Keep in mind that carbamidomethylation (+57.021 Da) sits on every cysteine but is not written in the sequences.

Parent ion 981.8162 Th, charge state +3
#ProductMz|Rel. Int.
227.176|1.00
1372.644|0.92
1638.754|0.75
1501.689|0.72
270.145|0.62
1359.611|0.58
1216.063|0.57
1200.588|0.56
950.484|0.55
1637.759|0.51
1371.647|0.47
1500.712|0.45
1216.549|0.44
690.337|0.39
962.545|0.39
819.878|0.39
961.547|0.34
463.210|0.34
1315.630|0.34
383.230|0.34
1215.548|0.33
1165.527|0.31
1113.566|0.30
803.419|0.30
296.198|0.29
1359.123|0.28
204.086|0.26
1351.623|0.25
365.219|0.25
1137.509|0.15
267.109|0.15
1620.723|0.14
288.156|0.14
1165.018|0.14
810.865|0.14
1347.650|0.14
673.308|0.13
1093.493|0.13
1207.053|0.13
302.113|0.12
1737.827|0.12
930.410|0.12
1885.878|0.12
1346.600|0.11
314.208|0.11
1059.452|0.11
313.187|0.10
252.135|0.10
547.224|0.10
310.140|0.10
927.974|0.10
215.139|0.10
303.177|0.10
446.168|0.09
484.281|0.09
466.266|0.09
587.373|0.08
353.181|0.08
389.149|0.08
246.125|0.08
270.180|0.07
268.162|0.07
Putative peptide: LLSSLTGSWDFVHEGNSYFINLCQR - almost certain
Molecular formula: C132H195N35O40S
Backbone bonds with an ion: 14 of 24
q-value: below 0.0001
Order not fixed by the main ion series: S4-L5, G7-V12, G15-N16, N21-L22, Q24-R25
Peak identities: internal LT 215.14; b2 227.18; internal HE 267.11; internal LSS-H2O 270.15; internal LSS 288.16; b3-H2O 296.20; internal WD 302.11; y2 303.18; b3 314.21; b4-H2O 383.23; internal GSWD 446.17; y3 463.21; y5-NH3 673.31; y5 690.34; y6 803.42; y13-NH3 2+ 810.87; y7 950.48; y8 1113.57; y19 2+ 1165.02; y19 2+ iso1 1165.53; y9 1200.59; y20-NH3 2+ 1207.05; y20 2+ 1215.55; y22 2+ 1315.63; y23 2+ 1359.12; y11 1371.65; y12 1500.71; y13-NH3 1620.72; y13 1637.76; y13 iso1 1638.75

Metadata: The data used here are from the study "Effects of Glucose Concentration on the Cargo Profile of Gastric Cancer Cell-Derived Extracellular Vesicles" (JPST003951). Organism: Mus musculus. The sample: strain: GAN-KP gastric cancer cells; material: extracellular vesicles from conditioned medium. Proteolysis: trypsin. Measurements were performed with Q Exactive as the instrument.